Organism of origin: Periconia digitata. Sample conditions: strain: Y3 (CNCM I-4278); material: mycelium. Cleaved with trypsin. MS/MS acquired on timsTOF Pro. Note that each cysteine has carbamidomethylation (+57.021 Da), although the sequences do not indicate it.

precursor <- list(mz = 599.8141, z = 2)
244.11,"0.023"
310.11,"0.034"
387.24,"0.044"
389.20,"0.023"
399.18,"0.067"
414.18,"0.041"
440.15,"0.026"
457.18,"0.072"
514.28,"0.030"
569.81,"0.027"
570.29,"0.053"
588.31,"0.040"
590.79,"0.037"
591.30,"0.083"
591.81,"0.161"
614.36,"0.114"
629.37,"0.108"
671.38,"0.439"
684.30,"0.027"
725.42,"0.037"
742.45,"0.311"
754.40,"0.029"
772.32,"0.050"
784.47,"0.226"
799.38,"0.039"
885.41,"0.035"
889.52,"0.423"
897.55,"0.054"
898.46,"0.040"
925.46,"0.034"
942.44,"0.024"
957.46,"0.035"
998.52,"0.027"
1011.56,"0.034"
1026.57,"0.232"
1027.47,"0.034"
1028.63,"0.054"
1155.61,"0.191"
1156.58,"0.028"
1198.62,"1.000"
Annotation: 310.11 b2 | 457.18 b3 | 591.30 prec-NH3(2+) | 629.37 y5 | 684.30 b5 | 725.42 y6-NH3 | 742.45 y6 | 889.52 y7 | 925.46 b7 | 1026.57 y8 | 1198.62 prec
Assignment: [+43.0058]-EHFINQLVR - 0.75